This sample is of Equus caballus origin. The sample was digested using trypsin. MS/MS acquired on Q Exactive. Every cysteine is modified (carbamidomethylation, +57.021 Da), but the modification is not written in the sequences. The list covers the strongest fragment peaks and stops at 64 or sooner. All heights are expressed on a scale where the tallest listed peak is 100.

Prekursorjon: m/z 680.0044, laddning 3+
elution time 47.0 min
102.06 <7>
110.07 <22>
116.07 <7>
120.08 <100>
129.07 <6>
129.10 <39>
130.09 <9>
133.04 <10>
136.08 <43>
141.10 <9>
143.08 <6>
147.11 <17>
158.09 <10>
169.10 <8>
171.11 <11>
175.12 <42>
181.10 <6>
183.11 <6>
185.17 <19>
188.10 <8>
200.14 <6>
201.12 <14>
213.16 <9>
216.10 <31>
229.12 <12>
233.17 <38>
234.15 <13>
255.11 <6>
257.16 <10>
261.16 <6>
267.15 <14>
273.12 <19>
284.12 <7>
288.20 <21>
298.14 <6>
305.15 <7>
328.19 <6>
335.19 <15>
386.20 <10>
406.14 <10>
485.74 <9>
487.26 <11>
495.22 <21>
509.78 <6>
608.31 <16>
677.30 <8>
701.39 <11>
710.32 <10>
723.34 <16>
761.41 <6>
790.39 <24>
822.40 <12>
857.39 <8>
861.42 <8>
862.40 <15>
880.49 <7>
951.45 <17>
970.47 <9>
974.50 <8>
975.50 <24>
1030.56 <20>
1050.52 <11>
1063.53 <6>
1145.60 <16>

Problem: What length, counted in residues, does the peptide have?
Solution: The peptide is 18 residues long.

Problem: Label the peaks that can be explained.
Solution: E immonium (102.06) | F immonium (120.08) | y1-H2O (129.10) | y1-NH3 (130.09) | C(cam) immonium (133.04) | y1 (147.11) | a2 (233.17) | y2 (234.15) | b2 (261.16) | internal-VEV (328.19) | y3 (335.19) | b9-H2O^2 (485.74) | y4 (495.22) | y5 (608.31) | y6 (723.34) | b7 (790.39) | y7 (822.40) | y8 (951.45) | b9-H2O (970.47) | y9 (1050.52)

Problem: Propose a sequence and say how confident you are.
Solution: IFDSRGNPTVEVDLCTSK (confident)

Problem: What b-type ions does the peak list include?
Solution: b2 and b7.

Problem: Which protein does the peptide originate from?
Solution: phosphopyruvate hydratase (ENO1, A0A3Q2IEM4), residues 134 to 151.

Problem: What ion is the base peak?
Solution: Peak at m/z 120.08, assigned F immonium: the immonium ion of phenylalanine.